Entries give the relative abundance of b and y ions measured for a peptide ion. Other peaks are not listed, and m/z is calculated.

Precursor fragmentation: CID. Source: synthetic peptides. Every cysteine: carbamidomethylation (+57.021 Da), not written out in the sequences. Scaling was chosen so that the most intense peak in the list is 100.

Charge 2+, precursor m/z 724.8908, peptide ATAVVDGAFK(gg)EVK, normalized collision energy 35
244.129 -- 2 b3; 246.181 -- 3 y2; 343.198 -- 10 b4; 375.224 -- 4 y3; 442.266 -- 8 b5; 446.748 -- 1 y7(2+); 504.261 -- 2 y8(2+); 553.796 -- 5 y9(2+);
557.293 -- 17 b6; 603.330 -- 100 y10(2+); 614.314 -- 2 b7; 617.362 -- 8 y4; 638.848 -- 18 y11(2+); 651.838 -- 4 b12(2+); 685.352 -- 5 b8; 689.372 -- 7 y12(2+);
764.430 -- 15 y5; 832.420 -- 3 b9; 835.467 -- 8 y6; 892.489 -- 26 y7; 1007.516 -- 37 y8; 1074.558 -- 5 b10; 1106.584 -- 28 y9; 1203.600 -- 4 b11;
1205.652 -- 9 y10; 1302.669 -- 8 b12

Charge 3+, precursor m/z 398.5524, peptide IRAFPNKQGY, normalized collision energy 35
135.600 -- 9 b2(2+); 171.118 -- 4 b3(2+); 182.081 -- 18 y1; 239.103 -- 9 y2; 244.653 -- 16 b4(2+); 270.192 -- 3 b2; 293.179 -- 34 b5(2+); 341.230 -- 7 b3;
350.200 -- 21 b6(2+); 353.680 -- 96 y6(2+); 367.161 -- 8 y3; 414.248 -- 3 b7(2+); 427.214 -- 1 y7(2+); 478.277 -- 9 b8(2+); 488.298 -- 100 b4; 495.256 -- 23 y4;
506.788 -- 25 b9(2+); 540.783 -- 7 y9(2+); 609.299 -- 26 y5; 699.394 -- 2 b6; 706.352 -- 12 y6; 827.489 -- 2 b7

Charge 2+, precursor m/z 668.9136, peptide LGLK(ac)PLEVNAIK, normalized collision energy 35
284.197 -- 7 b3; 445.277 -- 2 y4; 454.302 -- 29 b4; 527.319 -- 20 y9(2+); 539.319 -- 1 b10(2+); 544.345 -- 4 y5; 551.355 -- 1 b5; 583.861 -- 8 y10(2+);
612.372 -- 3 y11(2+); 673.388 -- 1 y6; 786.472 -- 2 y7; 793.482 -- 2 b7; 883.525 -- 100 y8; 892.550 -- 2 b8; 1053.630 -- 6 y9; 1077.630 -- 2 b10;
1190.714 -- 3 b11

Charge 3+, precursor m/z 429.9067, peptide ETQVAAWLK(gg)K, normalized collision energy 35
147.113 -- 6 y1; 195.129 -- 2 y2(2+); 251.671 -- 5 y3(2+); 344.711 -- 33 y4(2+); 359.156 -- 2 b3; 380.229 -- 51 y5(2+); 389.251 -- 8 y2; 415.748 -- 100 y6(2+);
458.225 -- 1 b4; 465.282 -- 30 y7(2+); 502.335 -- 11 y3; 529.262 -- 11 b5; 571.304 -- 1 b9(2+); 579.835 -- 2 y9(2+); 600.299 -- 2 b6; 688.414 -- 4 y4;
759.451 -- 2 y5; 786.378 -- 1 b7